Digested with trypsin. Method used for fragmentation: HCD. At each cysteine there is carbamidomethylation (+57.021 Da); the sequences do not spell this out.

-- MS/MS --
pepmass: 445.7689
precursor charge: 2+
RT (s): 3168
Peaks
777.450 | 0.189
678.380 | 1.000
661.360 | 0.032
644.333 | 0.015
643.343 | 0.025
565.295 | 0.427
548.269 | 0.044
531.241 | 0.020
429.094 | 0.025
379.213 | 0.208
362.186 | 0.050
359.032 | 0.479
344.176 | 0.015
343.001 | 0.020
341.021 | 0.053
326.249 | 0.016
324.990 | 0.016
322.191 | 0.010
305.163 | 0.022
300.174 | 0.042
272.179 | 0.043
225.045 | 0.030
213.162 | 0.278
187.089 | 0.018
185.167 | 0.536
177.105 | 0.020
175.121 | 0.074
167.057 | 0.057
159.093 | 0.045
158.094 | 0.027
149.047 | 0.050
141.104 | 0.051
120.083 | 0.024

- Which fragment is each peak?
  120.08 is Imm-F, 158.09 is y1-NH3, 159.09 is Imm-W, 175.12 is y1, 185.17 is a2, 213.16 is b2, 272.18 is int. LW-CO, 300.17 is int. LW, 305.16 is y2-NH3, 322.19 is y2, 326.25 is b3, 362.19 is y3-NH3, 379.21 is y3, 548.27 is y4-NH3, 565.30 is y4, 661.36 is y5-NH3, 678.38 is y5, 777.45 is y6

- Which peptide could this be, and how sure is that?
  IVLWGFR
ID confidence: firm, 99%
Other contenders: none